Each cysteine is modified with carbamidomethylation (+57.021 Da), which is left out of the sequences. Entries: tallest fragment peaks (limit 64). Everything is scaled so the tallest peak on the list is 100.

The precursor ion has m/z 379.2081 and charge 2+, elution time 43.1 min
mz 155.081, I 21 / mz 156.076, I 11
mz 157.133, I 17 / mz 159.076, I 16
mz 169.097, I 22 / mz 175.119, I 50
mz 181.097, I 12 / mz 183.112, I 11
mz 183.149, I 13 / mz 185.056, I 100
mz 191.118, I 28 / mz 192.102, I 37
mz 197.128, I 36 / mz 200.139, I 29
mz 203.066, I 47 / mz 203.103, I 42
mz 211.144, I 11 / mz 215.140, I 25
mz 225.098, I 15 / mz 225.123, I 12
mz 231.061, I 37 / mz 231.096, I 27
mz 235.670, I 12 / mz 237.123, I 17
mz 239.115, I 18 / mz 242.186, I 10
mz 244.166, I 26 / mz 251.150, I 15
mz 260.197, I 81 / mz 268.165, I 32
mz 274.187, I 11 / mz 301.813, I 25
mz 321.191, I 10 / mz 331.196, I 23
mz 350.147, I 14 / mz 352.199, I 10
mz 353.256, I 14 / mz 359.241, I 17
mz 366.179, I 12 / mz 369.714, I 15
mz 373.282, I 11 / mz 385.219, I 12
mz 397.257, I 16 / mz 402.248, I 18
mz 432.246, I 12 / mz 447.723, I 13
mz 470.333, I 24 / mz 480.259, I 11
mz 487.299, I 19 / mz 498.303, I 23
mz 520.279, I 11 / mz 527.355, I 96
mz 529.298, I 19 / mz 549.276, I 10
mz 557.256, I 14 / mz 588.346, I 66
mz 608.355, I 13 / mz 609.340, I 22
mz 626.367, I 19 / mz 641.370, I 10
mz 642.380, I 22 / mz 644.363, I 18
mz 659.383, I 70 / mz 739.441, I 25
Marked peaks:
y2: 260.197
y3: 373.282
y4: 470.333
y4^2+: 235.670
y5: 527.355
y6: 642.380
b2: 231.061
y2-H2O: 242.186
a2: 203.066
int GPI: 268.165
Ranked matches:
  DDGPILK	very strong, 98%
Mods: none; Elemental formula: C33H56N8O12; Monoisotopic mass: 756.4018 Da; Error: -0.2 ppm; Matched intensity: 24%; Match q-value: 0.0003; Species: Aquifex aeolicus; Precursor neutral mass: 756.402 Da; Stretches of unproven order: L6-K7

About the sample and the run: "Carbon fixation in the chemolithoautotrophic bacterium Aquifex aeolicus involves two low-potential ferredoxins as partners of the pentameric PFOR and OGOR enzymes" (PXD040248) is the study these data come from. Source organism: Aquifex aeolicus. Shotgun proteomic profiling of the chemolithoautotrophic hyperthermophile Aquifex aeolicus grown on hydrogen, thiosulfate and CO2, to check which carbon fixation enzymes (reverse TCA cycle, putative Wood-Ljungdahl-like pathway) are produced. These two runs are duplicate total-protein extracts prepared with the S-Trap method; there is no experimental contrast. Proteins were proteolysed with trypsin. For these measurements the instrument was Q Exactive and fragmentation was done by HCD.